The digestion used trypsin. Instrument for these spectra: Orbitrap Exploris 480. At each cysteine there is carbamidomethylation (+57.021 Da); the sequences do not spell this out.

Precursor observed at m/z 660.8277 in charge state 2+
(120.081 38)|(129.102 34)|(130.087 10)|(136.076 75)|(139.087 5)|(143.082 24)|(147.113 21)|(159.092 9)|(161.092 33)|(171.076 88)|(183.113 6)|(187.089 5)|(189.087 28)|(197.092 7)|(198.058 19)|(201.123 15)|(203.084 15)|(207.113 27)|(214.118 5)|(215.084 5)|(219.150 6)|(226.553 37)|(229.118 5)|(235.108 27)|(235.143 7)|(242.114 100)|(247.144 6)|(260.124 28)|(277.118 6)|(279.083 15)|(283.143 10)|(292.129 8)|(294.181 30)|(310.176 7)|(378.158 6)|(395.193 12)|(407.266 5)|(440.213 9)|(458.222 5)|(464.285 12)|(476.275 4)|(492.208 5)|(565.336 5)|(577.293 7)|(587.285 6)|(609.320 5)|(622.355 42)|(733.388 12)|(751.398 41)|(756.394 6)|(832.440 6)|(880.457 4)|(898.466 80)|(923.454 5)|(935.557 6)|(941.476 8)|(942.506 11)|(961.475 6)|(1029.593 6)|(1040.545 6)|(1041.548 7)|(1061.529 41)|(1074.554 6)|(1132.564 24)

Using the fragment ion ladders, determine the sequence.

The precursor ion (m/z 660.8277, charge 2+) has a neutral mass of 1319.641 Da.

y-ion ladder, read starting at the C-terminus, from H2O plus a proton (19.018):
y1 147.113: +128.095 = K
y2 294.181: +147.068 = F
y3 407.266: +113.085 = L/I
y4 464.285: +57.019 = G
y5 565.336: +101.051 = T
y6 622.355: +57.019 = G
y7 751.398: +129.043 = E
y8 898.466: +147.068 = F
y9 1061.529: +163.063 = Y
y10 1132.564: +71.035 = A
Mass difference, last y ion to MH+: 188.08 = possibly S + T (order not shown)

Start at 1.007 (a proton) and follow the b series from the N-terminus:
b2 189.087: +188.080 = possibly G + M, or S + T (order not shown)
b3 260.124: +71.037 = A

Reading, N- to C-terminus: {188.080}AYFEGTGLFK (unresolved stretches are given as masses). Each L may be isoleucine.

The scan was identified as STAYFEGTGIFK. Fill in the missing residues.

ST accounts for the 188.080 gap (calc. 188.080).
Calculated mass 1319.640 Da; observed 1319.641 Da.

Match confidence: 0.99
Peak labels:
- immonium F, 120.08
- y1-H2O, 129.10
- y1-NH3, 130.09
- immonium Y, 136.08
- y1, 147.11
- a2, 161.09
- b2-H2O, 171.08
- b2, 189.09
- internal AY-CO, 207.11
- internal AY, 235.11
- b3-H2O, 242.11
- b3, 260.12
- internal FE, 277.12
- y2, 294.18
- y3, 407.27
- y4, 464.29
- y5, 565.34
- y6, 622.36
- y7-H2O, 733.39
- y7, 751.40
- y8-H2O, 880.46
- y8, 898.47
- y9, 1061.53
- y10, 1132.56
Probable co-eluting peptide: MM[+15.9949]VNAFAEVYK (2+, m/z 659.81): b2 279.08, y2 310.18, y5 609.32, y6 756.39, y8 941.48, y9 1040.55